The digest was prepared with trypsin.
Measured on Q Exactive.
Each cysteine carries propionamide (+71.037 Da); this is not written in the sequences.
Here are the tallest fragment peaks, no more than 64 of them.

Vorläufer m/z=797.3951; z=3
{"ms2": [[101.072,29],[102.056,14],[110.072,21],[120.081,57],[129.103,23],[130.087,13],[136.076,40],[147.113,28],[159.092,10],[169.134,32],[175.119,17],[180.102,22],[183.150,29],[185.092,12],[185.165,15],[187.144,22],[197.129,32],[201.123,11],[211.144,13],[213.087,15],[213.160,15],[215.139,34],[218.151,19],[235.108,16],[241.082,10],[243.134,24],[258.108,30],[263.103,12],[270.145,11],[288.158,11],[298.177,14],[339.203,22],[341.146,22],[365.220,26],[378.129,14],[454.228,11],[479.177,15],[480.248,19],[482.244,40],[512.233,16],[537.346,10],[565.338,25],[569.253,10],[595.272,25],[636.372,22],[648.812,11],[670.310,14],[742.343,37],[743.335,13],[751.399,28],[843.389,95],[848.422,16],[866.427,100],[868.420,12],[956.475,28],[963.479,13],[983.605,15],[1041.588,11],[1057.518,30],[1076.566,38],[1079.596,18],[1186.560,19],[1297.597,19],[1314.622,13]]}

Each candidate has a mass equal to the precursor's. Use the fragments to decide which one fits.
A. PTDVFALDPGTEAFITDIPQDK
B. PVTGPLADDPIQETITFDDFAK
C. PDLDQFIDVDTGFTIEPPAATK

B - PVTGPLADDPIQETITFDDFAK. Ion types: b and y; matched: 4 for A, 19 for B and 3 for C.

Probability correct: 0.99
Peak labels: {"imm(Q)": 101.072, "imm(E)": 102.056, "imm(F)": 120.081, "y1-H2O": 129.103, "y1-NH3": 130.087, "y1": 147.113, "a2": 169.134, "int PL-CO": 183.150, "int DP-CO": 185.092, "int TI-CO": 187.144, "b2": 197.129, "y2-NH3": 201.123, "int PL": 211.144, "int DP": 213.087, "int TI": 215.139, "y2": 218.151, "int FD-CO": 235.108, "int QE": 258.108, "int FD": 263.103, "b3": 298.177, "int PIQ": 339.203, "y3": 365.220, "int FDD": 378.129, "int DPIQ": 454.228, "int TFDD": 479.177, "y4": 480.248, "int PLADD": 512.233, "b6": 565.338, "y5": 595.272, "b7": 636.372, "y11-H2O++": 648.812, "y6": 742.343, "b8": 751.399, "y7": 843.389, "b9-H2O": 848.422, "b9": 866.427, "y8": 956.475, "b10": 963.479, "y9": 1057.518, "b11": 1076.566, "y10": 1186.560, "y11-NH3": 1297.597, "y11": 1314.622}